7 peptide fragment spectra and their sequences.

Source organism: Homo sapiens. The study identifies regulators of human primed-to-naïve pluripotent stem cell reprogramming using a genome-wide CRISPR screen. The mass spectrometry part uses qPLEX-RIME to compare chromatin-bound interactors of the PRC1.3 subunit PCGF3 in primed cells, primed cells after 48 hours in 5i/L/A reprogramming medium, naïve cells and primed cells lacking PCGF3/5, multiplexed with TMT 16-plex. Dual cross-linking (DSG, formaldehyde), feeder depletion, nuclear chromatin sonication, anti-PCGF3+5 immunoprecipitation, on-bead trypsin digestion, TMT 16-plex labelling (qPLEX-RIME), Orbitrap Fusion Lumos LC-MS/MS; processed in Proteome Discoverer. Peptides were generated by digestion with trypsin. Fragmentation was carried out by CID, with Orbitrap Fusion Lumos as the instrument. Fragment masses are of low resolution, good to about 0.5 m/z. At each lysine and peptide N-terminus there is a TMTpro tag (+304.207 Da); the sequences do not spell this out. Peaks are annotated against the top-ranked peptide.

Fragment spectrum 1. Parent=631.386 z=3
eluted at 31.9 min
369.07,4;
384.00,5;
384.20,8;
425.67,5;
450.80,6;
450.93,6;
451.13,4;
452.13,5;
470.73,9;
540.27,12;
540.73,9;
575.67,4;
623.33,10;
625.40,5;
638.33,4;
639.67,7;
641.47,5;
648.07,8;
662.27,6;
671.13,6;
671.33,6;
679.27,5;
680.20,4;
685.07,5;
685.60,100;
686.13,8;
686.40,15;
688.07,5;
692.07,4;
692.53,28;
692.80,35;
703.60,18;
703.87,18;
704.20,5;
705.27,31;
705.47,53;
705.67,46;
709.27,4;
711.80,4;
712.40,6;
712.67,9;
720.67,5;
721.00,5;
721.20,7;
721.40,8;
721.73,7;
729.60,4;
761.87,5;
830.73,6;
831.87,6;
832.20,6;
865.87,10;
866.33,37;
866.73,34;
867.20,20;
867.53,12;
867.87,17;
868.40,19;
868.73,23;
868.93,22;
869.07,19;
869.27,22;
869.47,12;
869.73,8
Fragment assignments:
- 721.40: b8(2+) or y8(2+)
Peptide: FVGQSEGKK
ID confidence: fairly confident, 90%

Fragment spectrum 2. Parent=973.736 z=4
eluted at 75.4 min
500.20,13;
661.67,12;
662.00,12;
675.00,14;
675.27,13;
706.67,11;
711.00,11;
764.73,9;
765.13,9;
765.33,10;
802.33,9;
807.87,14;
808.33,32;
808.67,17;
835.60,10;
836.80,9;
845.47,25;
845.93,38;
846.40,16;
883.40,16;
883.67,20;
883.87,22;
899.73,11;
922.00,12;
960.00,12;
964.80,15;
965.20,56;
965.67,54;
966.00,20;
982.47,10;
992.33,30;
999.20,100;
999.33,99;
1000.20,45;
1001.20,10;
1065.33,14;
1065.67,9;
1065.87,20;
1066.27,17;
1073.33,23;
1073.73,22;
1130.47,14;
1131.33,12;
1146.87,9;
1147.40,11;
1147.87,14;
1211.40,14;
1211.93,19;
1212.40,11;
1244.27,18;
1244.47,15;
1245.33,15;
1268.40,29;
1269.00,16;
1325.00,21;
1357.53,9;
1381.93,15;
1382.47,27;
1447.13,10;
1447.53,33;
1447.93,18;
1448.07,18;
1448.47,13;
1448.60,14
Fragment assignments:
- 500.20: y8(2+)
- 675.00: y5
- 706.67: b7(2+)
- 992.33: b12(2+)
- 999.20: y8
- 1065.33: b13(2+)
- 1130.47: y9
- 1131.33: y9 M+1
- 1146.87: b14(2+)
- 1211.40: b15(2+)
- 1244.27: y10
- 1268.40: b16(2+)
- 1357.53: y11
- 1447.53: b19(2+)
Peptide: ADNNFNKEQQNAFYEILNMPNLNEEQR
ID confidence: fairly confident, 90%

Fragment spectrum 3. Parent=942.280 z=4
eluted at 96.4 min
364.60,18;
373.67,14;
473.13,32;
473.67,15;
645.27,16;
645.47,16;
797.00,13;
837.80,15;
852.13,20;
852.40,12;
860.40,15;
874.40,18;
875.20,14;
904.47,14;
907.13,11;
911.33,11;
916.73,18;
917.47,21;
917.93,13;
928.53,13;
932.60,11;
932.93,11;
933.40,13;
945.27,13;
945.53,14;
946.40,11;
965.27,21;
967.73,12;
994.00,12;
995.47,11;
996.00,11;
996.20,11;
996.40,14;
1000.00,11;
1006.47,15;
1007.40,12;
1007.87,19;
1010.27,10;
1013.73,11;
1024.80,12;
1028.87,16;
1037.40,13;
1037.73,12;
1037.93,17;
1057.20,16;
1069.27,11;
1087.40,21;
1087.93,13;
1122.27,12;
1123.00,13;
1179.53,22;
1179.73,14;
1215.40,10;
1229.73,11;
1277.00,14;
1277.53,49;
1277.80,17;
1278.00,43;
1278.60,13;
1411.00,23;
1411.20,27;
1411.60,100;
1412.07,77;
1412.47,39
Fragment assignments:
- 473.13: b7(2+)
- 645.47: b4
- 874.40: b6
- 911.33: y7-H2O or b16(2+)
- 928.53: b7-NH3
- 945.53: b7
- 967.73: b17(2+)
- 1024.80: b18(2+)
- 1037.93: y14(2+)
- 1087.40: y15(2+)
- 1123.00: y16(2+)
- 1179.53: y17(2+)
- 1277.53: y19(2+)
- 1411.60: y22(2+)
Peptide: LGGLTQAPGNPVLAVQINQDKNFAFLEFR
ID confidence: fairly confident, 90%

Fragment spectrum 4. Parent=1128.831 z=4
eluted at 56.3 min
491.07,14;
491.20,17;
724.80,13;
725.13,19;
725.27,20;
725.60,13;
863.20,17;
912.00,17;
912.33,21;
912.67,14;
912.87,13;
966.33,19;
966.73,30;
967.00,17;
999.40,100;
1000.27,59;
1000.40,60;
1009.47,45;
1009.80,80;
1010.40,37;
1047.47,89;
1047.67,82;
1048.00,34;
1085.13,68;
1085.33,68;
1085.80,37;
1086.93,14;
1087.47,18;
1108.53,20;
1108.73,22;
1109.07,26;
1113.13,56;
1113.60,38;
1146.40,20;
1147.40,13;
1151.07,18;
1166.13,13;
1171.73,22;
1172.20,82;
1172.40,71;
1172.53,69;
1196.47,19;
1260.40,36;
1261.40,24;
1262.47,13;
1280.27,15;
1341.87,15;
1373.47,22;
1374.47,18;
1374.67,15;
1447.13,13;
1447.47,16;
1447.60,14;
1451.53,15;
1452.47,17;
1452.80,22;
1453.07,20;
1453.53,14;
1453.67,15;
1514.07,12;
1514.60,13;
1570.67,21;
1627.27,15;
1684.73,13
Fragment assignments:
- 491.20: b2
- 863.20: b15(3+)
- 912.33: b16(3+)
- 966.73: b17(3+)
- 999.40: y8
- 1000.27: y8 M+1
- 1009.80: b18(3+)
- 1047.47: b19(3+)
- 1085.13: b20(3+)
- 1146.40: y9
- 1147.40: y9 M+1
- 1151.07: b12(2+)
- 1172.20: b22(3+)
- 1260.40: y10
- 1261.40: y10 M+1
- 1373.47: y11
- 1374.47: y11 M+1
- 1514.07: b18(2+)
- 1570.67: b19(2+)
- 1627.27: b20(2+)
Peptide: ADAQQNKFNKDQQSAFYEILNM[Oxidation]PNLNEEQR
ID confidence: fairly confident, 90%

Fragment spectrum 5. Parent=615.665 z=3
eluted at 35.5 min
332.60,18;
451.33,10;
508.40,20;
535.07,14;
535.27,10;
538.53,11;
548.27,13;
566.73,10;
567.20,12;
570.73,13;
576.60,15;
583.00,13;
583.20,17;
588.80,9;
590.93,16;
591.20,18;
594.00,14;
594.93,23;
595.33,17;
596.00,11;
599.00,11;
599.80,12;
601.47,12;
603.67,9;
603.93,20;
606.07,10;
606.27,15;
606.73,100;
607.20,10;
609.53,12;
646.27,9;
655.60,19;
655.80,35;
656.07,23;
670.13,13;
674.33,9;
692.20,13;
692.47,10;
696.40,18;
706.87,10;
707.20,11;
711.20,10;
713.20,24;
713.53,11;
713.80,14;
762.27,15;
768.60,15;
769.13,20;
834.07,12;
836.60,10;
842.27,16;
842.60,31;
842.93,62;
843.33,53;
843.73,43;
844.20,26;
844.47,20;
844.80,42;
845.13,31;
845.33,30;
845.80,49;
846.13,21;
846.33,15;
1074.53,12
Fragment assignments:
- 535.27: b2
- 591.20: b7(2+)
- 606.27: b3
- 655.80: y8(2+)
- 713.53: y9(2+)
Peptide: DDAYWPEGKR
ID confidence: fairly confident, 90%

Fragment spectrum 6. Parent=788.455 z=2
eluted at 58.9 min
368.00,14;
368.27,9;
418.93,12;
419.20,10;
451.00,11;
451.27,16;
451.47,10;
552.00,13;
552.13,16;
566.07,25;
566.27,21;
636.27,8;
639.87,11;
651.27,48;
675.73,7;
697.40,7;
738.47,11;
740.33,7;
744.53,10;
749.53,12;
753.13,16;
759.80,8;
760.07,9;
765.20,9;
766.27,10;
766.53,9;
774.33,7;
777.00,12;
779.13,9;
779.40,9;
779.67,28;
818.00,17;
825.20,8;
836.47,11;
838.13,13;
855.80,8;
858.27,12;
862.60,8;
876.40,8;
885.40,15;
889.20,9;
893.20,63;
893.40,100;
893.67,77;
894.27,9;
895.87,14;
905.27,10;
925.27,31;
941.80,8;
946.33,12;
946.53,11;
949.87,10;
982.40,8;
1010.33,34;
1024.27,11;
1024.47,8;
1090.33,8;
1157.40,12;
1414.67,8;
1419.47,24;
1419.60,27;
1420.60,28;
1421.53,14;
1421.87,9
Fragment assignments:
- 418.93: b1
- 451.00: y1
- 552.13: y2
- 566.07: b2
- 651.27: y3
- 766.27: y4
- 779.40: parent-H2O(2+)
- 925.27: b5
- 1010.33: y6
- 1024.27: b6
- 1157.40: y7
Peptide: NFPFDVTK
ID confidence: confident, 98%

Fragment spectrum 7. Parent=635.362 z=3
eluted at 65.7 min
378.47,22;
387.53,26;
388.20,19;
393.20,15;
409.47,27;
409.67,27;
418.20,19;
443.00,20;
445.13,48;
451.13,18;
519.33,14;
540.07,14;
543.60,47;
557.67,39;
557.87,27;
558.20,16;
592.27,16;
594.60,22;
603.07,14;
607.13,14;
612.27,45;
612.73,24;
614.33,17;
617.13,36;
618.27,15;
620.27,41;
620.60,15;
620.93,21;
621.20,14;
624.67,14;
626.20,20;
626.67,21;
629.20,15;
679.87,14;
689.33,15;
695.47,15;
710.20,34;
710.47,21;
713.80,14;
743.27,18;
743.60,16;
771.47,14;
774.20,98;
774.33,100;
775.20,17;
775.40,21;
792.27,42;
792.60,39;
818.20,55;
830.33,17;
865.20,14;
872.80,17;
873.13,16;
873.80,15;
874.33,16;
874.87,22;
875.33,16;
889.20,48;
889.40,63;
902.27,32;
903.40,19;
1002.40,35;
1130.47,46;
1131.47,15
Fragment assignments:
- 387.53: y6(2+)
- 418.20: b1
- 540.07: y4
- 543.60: y9(2+)
- 629.20: parent-H2O(3+)
- 689.33: b4
- 774.33: y6
- 775.20: y6 M+1
- 818.20: b5
- 889.40: b6
- 902.27: y7
- 903.40: y7 M+1
- 1002.40: b7
- 1130.47: b8
- 1131.47: b8 M+1
Peptide: LTLGEALQHPFFAR
ID confidence: confident, 99%